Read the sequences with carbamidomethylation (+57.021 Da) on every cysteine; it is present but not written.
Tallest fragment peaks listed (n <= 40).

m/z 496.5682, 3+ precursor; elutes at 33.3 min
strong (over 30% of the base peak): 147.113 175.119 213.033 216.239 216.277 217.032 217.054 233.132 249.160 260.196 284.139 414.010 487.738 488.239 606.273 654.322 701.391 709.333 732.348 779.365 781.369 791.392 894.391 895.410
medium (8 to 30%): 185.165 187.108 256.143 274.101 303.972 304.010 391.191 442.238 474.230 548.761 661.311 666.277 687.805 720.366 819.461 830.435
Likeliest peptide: LYDSAFHPDTGHK
Estimated confidence: 99%
Alternatives: none close
Mods: none
Formula: C67H94N18O21
Theoretical neutral mass: 1486.6841 Da
Error: -0.9 ppm
Backbone bonds with an ion: 6 of 12
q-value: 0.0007
Source protein: Sideroflexin-2 (SFXN2, Q5EA43)
Protein positions: 73-85
Species: Bos taurus
Measured neutral mass: 1486.683 Da
Fragment matches: 147.113 = y1 | 249.160 = a2 | 654.322 = y6 | 606.273 = y11 2+ | 442.238 = y4 | 548.761 = y10 2+ | 274.101 = internal DSA | 687.805 = y12 2+

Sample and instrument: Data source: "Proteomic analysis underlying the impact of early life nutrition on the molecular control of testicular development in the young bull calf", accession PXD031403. The analysed material came from Bos taurus. The sample: material: testes parenchyma. Protease used: trypsin. Precursors were fragmented using HCD; instrument: Q Exactive.